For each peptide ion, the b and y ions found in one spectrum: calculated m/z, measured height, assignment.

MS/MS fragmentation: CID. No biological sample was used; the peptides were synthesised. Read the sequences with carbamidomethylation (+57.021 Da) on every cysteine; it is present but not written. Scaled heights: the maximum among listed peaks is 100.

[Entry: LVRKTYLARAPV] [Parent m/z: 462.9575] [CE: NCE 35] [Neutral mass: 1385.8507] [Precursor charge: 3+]
# mz	intensity	annotation
890.509	2	y8
789.462	14	y7
761.467	9	b6
637.391	16	y11++
635.393	7	b11++
626.398	64	y6
598.404	7	b5
587.856	18	y10++
586.867	24	b10++
551.348	12	b9++
513.314	100	y5
509.806	2	y9++
497.356	42	b4
473.298	1	b8++
445.758	9	y8++
442.277	14	y4
437.779	32	b7++
395.235	9	y7++
381.237	19	b6++
369.261	4	b3
313.703	6	y6++
299.705	13	b5++
286.176	3	y3
249.182	10	b4++
215.139	11	y2
213.160	4	b2
185.134	11	b3++
$$$$

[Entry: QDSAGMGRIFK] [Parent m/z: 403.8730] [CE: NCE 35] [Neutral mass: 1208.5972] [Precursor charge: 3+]
# mz	intensity	annotation
620.388	19	y5
541.277	19	y10++
532.253	38	b10++
483.763	100	y9++
440.247	44	y8++
376.218	38	y6++
310.698	38	y5++
147.113	12	y1
$$$$

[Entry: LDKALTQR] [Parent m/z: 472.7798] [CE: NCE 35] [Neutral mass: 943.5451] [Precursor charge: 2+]
# mz	intensity	annotation
831.468	3	y7
770.441	2	b7
716.441	10	y6
642.382	3	b6
588.346	90	y5
541.334	13	b5
517.309	57	y4
428.250	22	b4
416.238	26	y7++
404.225	32	y3
358.724	100	y6++
357.213	10	b3
303.178	7	y2
229.118	3	b2
175.119	5	y1
$$$$

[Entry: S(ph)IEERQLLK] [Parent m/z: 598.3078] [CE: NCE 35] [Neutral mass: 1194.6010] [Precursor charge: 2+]
# mz	intensity	annotation
1049.503	25	b8
936.419	13	b7
915.526	3	y7
823.335	6	b6
786.483	17	y6
695.276	5	b5
657.441	22	y5
539.175	3	b4
525.255	2	b8++
514.809	100	y8++
501.340	7	y4
468.713	4	b7++
458.267	69	y7++
410.132	6	b3
393.745	35	y6++
373.281	6	y3
329.224	4	y5++
281.090	2	b2
260.197	12	y2
$$$$

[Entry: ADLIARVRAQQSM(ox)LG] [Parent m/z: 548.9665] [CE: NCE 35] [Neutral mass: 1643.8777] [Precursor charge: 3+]
# mz	intensity	annotation
785.430	5	b14++
750.345	1	y7
729.914	18	y13++
728.888	100	b13++
673.372	3	y12++
655.370	4	b12++
616.830	2	y11++
611.854	3	b11++
448.277	1	b8++
189.123	3	y2
$$$$

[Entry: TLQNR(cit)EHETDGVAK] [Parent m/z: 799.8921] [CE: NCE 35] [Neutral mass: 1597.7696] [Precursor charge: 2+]
# mz	intensity	annotation
1452.671	11	b13
1384.645	2	y12
1381.634	20	b12
1282.566	2	b11
1256.587	8	y11
1225.544	42	b10
1142.544	6	y10
1110.517	4	b9
1009.470	10	b8
985.458	100	y9
880.427	6	b7
856.416	45	y8
749.368	4	y13++
743.368	4	b6
726.839	8	b13++
719.357	22	y7
692.826	22	y12++
691.321	5	b12++
641.787	5	b11++
628.797	11	y11++
614.326	2	b5
590.314	17	y6
571.775	39	y10++
555.762	3	b9++
489.267	6	y5
457.241	5	b4
374.240	55	y4
343.198	3	b3
317.218	1	y3
$$$$

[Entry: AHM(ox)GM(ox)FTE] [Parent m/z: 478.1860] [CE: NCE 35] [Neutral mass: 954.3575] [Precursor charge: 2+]
# mz	intensity	annotation
808.312	68	b7
747.269	7	y6
707.264	43	b6
600.233	3	y5
560.196	23	b5
543.212	1	y4
413.160	4	b4
404.659	100	b7++
396.177	67	y3
356.139	2	b3
354.136	3	b6++
249.108	32	y2
209.103	8	b2
148.060	22	y1
$$$$